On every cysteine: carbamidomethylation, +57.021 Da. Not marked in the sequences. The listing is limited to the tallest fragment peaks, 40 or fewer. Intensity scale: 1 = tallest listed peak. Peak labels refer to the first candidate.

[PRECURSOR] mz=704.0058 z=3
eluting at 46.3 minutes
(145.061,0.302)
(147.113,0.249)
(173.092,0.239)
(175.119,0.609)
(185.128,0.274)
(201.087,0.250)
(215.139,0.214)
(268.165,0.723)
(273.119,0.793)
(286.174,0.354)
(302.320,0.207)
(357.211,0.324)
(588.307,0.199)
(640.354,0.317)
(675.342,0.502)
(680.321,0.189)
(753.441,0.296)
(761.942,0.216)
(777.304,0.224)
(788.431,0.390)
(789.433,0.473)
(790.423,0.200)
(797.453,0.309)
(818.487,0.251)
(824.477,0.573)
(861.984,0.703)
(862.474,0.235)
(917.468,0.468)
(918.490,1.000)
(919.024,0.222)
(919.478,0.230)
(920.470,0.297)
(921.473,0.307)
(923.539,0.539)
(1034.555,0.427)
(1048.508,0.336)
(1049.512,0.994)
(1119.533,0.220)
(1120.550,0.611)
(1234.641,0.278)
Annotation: 147.11 is y1 +K | 818.49 is y7 | 1034.56 is y9 +SE | 1234.64 is y11 +AE | 777.30 is b8
Shortlist: {"APSDDAYGVAESEMLDALKK": 0.90}
PTMs: none | Elemental formula: C90H144N22O34S | Calculated monoisotopic mass: 2108.9936 Da | Precursor error: +0.9 ppm | Neutral mass: 2108.996 Da | Order taken from the database: A1-G8, A10-E11, S12-E13, M14-K19
Likely interfering peptide: SGQIEALEDKIVALNTHIR (3+, m/z 703.05): 145.06 is b2 | 175.12 is y1 | 273.12 is b3 | 640.35 is y5 | 753.44 is y6 | 824.48 is y7 | 923.54 is y8

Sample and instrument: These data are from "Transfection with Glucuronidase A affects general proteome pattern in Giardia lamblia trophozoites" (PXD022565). Biological source: Giardia duodenalis assemblage B. Conditions of this sample: strain: WBC6; material: trophozoites; genotype: wild type (untransfected); medium: modified TYI-S-33. Digestion: trypsin. Acquisition: HCD on Q Exactive HF.